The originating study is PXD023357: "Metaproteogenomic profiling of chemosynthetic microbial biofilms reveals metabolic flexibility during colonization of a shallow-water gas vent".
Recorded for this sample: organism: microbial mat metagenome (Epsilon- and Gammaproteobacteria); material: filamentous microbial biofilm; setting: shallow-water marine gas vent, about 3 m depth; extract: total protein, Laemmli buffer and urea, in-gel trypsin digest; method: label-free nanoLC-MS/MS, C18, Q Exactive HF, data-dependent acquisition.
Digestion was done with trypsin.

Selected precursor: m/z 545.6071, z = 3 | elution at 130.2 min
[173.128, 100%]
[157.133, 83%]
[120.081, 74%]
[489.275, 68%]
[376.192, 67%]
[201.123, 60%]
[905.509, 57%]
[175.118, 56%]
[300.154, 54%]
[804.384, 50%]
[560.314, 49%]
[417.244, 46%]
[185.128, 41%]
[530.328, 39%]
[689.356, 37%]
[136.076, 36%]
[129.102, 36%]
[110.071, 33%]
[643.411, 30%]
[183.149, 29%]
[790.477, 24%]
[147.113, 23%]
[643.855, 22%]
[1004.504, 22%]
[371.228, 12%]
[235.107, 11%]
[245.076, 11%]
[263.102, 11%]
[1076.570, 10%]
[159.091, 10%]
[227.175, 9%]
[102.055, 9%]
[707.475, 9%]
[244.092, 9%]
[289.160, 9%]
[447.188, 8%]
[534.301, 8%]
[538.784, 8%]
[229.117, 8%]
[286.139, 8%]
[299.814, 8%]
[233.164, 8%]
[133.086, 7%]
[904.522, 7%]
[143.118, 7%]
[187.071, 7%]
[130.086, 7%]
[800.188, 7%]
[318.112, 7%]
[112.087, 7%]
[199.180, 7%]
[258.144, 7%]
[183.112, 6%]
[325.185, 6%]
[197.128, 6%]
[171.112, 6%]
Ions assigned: 175.118 [y1 +R], 289.160 [y2 +N], 376.192 [y3 +S], 489.275 [y4 +L], 560.314 [y5 +A], 689.356 [y6 +E], 804.384 [y7 +D], 1004.504 [y9 +SL], 201.123 [b2 +SI], 371.228 [b4 +LG], 183.112 [b2-H2O], 173.128 [a2], 300.154 [int. LGE], 318.112 [int. GEM], 447.188 [int. MSLD], 102.055 [imm. E], 112.087 [imm. R-NH3]
First choice: SILGEMSLDEALSNR
ID confidence: very high, 99%
Other candidates: none
Chemical formula: C67H115N19O26S
Monoisotopic mass: 1633.7981 Da
Observed mass: 1633.799 Da
Residues the ladder does not order: S1-I2, L3-G4, E5-M6, S7-L8